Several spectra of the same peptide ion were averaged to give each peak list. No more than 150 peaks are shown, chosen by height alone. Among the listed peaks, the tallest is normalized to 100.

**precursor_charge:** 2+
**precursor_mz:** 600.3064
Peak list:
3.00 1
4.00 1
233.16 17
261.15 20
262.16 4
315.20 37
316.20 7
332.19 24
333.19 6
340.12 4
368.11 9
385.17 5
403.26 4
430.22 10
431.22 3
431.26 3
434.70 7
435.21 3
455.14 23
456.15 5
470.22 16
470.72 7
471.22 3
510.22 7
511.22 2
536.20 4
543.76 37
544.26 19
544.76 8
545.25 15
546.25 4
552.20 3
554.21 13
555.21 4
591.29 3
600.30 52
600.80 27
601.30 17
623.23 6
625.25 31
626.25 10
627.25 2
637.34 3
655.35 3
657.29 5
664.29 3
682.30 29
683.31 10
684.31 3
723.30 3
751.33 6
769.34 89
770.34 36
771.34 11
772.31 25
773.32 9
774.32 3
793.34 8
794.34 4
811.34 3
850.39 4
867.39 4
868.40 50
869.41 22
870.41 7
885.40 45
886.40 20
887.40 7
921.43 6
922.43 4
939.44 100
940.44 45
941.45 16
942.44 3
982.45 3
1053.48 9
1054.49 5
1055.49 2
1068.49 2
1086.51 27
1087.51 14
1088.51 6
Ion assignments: 233.16 is a2; 261.15 is b2; 262.16 is b2 isotope; 315.20 is y3; 316.20 is y3 isotope; 332.19 is b3; 333.19 is b3 isotope; 340.12 is internal-SHD; 368.11 is internal-HDD; 385.17 is y7++; 403.26 is a4; 430.22 is y4; 431.22 is y4 isotope; 431.26 is b4; 434.70 is y8++; 435.21 is y8++ isotope; 455.14 is internal-SHDD; 456.15 is internal-SHDD isotope; 470.22 is y9++; 470.72 is y9++ isotope; 471.22 is y9++ 2nd isotope; 543.76 is y10++; 544.26 is y10++ isotope; 544.76 is y10++ 2nd isotope; 545.25 is y5; 546.25 is y5 isotope; 591.29 is precursor-H2O++; 600.30 is precursor++; 600.80 is precursor++ isotope; 601.30 is precursor++ 2nd isotope; 637.34 is b6-H2O; 655.35 is b6; 664.29 is y6-H2O; 682.30 is y6; 683.31 is y6 isotope; 684.31 is y6 2nd isotope; 751.33 is y7-H2O; 769.34 is y7; 770.34 is y7 isotope; 771.34 is y7 2nd isotope; 850.39 is y8-H2O; 867.39 is b8-H2O; 868.40 is y8; 869.41 is y8 isotope; 870.41 is y8 2nd isotope; 885.40 is b8; 886.40 is b8 isotope; 887.40 is b8 2nd isotope; 921.43 is y9-H2O; 922.43 is y9-H2O isotope; 939.44 is y9; 940.44 is y9 isotope; 941.45 is y9 2nd isotope; 942.44 is y9 3rd isotope; 982.45 is b9; 1053.48 is b10; 1054.49 is b10 isotope; 1055.49 is b10 2nd isotope; 1068.49 is y10-H2O; 1086.51 is y10; 1087.51 is y10 isotope; 1088.51 is y10 2nd isotope
Proposed sequence: IFAVSHDDPAK
Conf.: firm, 99%
Mods: none
Theoretical neutral mass: 1198.5982 Da
Residues whose order the peaks leave open: none

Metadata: The specimen is from Zea mays. Precursor fragmentation: CID.